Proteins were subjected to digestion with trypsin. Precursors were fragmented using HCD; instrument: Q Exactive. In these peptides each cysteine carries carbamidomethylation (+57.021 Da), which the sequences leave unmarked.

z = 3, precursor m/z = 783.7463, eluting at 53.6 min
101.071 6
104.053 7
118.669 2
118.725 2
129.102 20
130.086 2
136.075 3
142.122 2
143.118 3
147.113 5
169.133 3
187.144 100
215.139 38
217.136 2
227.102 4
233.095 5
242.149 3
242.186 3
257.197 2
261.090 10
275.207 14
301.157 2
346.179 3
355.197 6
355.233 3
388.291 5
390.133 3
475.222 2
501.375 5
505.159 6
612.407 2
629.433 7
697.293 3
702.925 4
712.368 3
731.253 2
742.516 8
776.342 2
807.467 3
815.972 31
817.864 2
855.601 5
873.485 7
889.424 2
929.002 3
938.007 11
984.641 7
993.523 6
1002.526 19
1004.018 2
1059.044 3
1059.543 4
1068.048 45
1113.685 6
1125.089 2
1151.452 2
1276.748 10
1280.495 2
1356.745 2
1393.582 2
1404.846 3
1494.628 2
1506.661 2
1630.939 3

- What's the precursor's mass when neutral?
  2348.217 Da = 3 × (m/z − 1.00728).

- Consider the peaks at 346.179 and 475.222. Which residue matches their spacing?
  Between the peaks lies a gap of 129.043, matching glutamate (E), for which the residue mass is 129.043.

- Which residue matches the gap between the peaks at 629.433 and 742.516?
  That is a gap of 113.083, so it matches leucine or isoleucine (L/I) (residue mass 113.084).

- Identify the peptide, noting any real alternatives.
  TLMEEDPEKYEELLQLIKK
How sure: very strong, 99%
Alternative assignments: none close

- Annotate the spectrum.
    147.11 y1
  275.21 y2
  388.29 y3
  501.38 y4
  629.43 y5
  742.52 y6
  855.60 y7
  984.64 y8
  1113.69 y9
  1276.75 y10
  1404.85 y11
  702.93 y11++
  1630.94 y13
  815.97 y13++
  873.49 y14++
  938.01 y15++
  1002.53 y16++
  1068.05 y17++
  712.37 y17+++
  215.14 b2
  346.18 b3
  475.22 b4
  1494.63 b12
  129.10 y1-H2O
  130.09 y1-NH3
  257.20 y2-H2O
  612.41 y5-NH3
  807.47 y13-NH3++
  929.00 y15-H2O++
  993.52 y16-H2O++
  1059.04 y17-H2O++
  1059.54 y17-NH3++
  187.14 a2
  227.10 internal-PE
  233.10 internal-ME-CO
  242.15 internal-LQ
  242.19 internal-IK
  261.09 internal-ME
  355.20 internal-PEK
  355.23 internal-LLQ
  390.13 internal-MEE
  505.16 internal-MEED
  776.34 internal-PEKYEE
  101.07 imm(Q)
  104.05 imm(M)
  136.08 imm(Y)